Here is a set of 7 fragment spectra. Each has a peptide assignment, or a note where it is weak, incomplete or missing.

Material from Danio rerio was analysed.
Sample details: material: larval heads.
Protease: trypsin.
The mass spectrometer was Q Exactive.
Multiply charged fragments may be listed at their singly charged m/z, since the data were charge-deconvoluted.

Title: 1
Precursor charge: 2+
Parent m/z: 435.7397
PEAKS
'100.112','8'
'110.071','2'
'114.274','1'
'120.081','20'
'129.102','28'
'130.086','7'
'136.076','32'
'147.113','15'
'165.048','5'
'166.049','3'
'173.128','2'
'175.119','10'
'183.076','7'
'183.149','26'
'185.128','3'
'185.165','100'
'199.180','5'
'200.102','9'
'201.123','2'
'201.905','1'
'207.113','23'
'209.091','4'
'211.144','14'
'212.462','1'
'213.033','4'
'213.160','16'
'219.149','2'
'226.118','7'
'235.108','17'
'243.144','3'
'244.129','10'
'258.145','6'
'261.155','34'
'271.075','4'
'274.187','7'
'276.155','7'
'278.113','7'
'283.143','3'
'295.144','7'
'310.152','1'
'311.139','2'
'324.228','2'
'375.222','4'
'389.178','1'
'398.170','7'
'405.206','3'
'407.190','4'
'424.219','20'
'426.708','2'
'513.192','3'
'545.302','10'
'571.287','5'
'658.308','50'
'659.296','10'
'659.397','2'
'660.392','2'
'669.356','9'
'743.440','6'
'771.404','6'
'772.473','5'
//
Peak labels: 147.113 (y1 +K); 261.155 (y2 +N); 424.219 (y3 +Y); 571.287 (y4 +F); 771.404 (y6 +IS); 213.160 (b2 +VI); 129.102 (y1-H2O); 130.086 (y1-NH3); 243.144 (y2-H2O); 244.129 (y2-NH3); 407.190 (y3-NH3); 185.165 (a2); 173.128 (internal-IS-CO); 201.123 (internal-IS); 207.113 (internal-SF-CO); 235.108 (internal-SF); 278.113 (internal-YN); 283.143 (internal-FY-CO); 311.139 (internal-FY); 398.170 (internal-SFY); 120.081 (immonium F); 136.076 (immonium Y)
Peptide: VISFYNK
Posterior probability: 95%

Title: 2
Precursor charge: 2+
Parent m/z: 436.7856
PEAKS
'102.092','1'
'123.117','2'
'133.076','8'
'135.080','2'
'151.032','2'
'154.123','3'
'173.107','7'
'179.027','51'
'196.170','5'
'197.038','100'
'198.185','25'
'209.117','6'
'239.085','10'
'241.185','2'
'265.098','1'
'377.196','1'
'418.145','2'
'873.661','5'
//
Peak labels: none made
Peptide: none found

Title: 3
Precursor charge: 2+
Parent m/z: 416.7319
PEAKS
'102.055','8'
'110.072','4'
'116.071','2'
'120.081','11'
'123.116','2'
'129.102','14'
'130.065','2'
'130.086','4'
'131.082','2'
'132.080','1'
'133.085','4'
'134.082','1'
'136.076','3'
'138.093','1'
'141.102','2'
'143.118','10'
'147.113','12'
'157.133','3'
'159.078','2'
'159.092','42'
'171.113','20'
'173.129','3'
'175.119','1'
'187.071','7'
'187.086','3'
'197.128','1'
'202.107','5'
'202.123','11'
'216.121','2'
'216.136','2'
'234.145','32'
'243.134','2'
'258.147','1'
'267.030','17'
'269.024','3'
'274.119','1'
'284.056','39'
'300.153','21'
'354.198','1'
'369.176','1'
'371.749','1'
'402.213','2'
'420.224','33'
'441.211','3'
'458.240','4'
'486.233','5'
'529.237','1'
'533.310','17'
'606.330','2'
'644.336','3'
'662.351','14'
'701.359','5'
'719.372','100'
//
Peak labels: 147.113 (y1 +K); 234.145 (y2 +S); 420.224 (y3 +W); 533.310 (y4 +L); 662.351 (y5 +E); 719.372 (y6 +G); 171.113 (b2 +LG); 300.153 (b3 +E); 129.102 (y1-H2O); 130.086 (y1-NH3); 216.136 (y2-H2O); 402.213 (y3-H2O); 644.336 (y5-H2O); 701.359 (y6-H2O); 143.118 (a2); 159.078 (internal-GE-CO); 187.071 (internal-GE); 243.134 (internal-EL); 274.119 (internal-WS); 486.233 (internal-GELW); 102.055 (immonium E); 159.092 (immonium W)
Peptide: LGELWSK
Posterior probability: 95%

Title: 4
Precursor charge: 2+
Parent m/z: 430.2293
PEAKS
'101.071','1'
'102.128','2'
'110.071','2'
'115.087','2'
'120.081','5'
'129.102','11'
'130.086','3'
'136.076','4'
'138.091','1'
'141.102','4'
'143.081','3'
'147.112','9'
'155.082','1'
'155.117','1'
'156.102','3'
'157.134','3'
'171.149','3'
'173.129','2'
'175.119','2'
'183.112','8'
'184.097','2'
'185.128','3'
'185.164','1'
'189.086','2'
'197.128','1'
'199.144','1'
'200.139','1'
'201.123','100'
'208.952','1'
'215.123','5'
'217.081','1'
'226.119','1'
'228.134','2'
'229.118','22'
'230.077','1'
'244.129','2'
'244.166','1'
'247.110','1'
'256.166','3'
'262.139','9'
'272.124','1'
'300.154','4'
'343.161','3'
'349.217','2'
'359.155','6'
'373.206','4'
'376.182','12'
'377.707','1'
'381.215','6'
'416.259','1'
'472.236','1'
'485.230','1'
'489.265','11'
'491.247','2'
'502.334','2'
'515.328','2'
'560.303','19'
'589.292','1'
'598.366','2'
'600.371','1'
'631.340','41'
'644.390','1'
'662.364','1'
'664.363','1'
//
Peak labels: 147.112 (y1 +K); 262.139 (y2 +D); 376.182 (y3 +N); 489.265 (y4 +L); 560.303 (y5 +A); 631.340 (y6 +A); 229.118 (b2 +DL); 300.154 (b3 +A); 129.102 (y1-H2O); 130.086 (y1-NH3); 244.129 (y2-H2O); 359.155 (y3-NH3); 472.236 (y4-NH3); 201.123 (a2); 115.087 (internal-AA-CO); 143.081 (internal-AA); 157.134 (internal-LA-CO); 185.128 (internal-LA); 200.139 (internal-LN-CO); 228.134 (internal-LN); 230.077 (internal-ND); 256.166 (internal-LAA); 343.161 (internal-LND)
Peptide: DLAALNDK
Posterior probability: 95%

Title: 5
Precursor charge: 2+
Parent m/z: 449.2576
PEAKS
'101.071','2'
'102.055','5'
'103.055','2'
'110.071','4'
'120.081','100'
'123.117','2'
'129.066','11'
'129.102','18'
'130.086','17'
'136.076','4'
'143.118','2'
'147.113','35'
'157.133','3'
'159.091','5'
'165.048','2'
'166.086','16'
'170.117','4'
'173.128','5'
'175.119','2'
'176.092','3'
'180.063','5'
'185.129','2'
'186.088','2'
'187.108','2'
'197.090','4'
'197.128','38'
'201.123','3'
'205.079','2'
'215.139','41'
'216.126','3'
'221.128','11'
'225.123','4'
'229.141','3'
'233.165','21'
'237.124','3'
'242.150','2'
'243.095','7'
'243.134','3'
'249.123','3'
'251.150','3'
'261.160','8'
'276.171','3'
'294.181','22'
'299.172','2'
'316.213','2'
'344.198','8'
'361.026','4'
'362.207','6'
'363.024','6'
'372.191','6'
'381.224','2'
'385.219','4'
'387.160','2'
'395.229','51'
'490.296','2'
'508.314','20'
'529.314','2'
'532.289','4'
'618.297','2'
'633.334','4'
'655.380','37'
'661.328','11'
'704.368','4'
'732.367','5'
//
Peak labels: 147.113 (y1 +K); 294.181 (y2 +F); 395.229 (y3 +T); 508.314 (y4 +I); 655.380 (y5 +F); 243.134 (b2 +EI); 129.102 (y1-H2O); 130.086 (y1-NH3); 276.171 (y2-H2O); 225.123 (b2-H2O); 372.191 (b3-H2O); 102.055 (a1); 215.139 (a2); 362.207 (a3); 221.128 (internal-TF-CO); 233.165 (internal-IF-CO); 249.123 (internal-TF); 261.160 (internal-IF); 120.081 (immonium F)
Peptide: EIFITFK
Posterior probability: 85%

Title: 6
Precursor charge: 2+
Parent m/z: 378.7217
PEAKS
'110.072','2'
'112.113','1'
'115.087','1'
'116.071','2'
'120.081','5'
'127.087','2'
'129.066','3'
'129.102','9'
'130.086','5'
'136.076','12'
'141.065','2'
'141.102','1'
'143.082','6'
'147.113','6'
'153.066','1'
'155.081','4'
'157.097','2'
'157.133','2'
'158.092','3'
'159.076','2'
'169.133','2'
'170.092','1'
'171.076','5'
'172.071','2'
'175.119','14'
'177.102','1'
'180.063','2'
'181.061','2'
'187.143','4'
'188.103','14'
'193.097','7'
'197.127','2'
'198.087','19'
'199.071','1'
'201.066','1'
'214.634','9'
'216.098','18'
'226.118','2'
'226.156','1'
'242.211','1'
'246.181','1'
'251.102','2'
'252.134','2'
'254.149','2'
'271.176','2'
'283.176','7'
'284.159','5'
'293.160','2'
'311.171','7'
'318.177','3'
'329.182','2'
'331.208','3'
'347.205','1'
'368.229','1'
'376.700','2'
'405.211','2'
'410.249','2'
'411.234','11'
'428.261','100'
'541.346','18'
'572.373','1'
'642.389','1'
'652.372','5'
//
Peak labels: 175.119 (y1 +R); 331.208 (y3 +GV); 428.261 (y4 +P); 214.634 (y4(2+)); 541.346 (y5 +I); 271.176 (y5(2+)); 642.389 (y6 +T); 216.098 (b2 +NT); 329.182 (b3 +I); 158.092 (y1-NH3); 410.249 (y4-H2O); 411.234 (y4-NH3); 198.087 (b2-H2O); 199.071 (b2-NH3); 311.171 (b3-H2O); 188.103 (a2); 127.087 (internal-PG-CO); 129.102 (internal-GV-CO); 155.081 (internal-PG); 157.097 (internal-GV); 254.149 (internal-PGV)
Peptide: NTIPGVR
Posterior probability: 75%

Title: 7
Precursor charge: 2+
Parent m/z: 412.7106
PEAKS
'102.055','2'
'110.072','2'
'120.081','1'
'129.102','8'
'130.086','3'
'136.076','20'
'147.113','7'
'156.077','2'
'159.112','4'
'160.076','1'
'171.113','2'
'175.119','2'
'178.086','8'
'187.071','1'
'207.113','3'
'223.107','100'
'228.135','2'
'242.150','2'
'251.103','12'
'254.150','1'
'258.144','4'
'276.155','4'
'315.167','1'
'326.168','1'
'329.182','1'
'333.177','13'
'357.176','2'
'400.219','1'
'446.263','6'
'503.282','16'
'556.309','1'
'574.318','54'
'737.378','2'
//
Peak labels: 147.113 (y1 +K); 276.155 (y2 +E); 333.177 (y3 +G); 446.263 (y4 +L); 503.282 (y5 +G); 574.318 (y6 +A); 737.378 (y7 +Y); 251.103 (b2 +SY); 129.102 (y1-H2O); 130.086 (y1-NH3); 258.144 (y2-H2O); 315.167 (y3-H2O); 556.309 (y6-H2O); 223.107 (a2); 171.113 (internal-GL); 187.071 (internal-GE); 228.135 (internal-GLG); 242.150 (internal-AGL); 357.176 (internal-GLGE); 102.055 (immonium E); 136.076 (immonium Y)
Peptide: SYAGLGEK
Posterior probability: 99%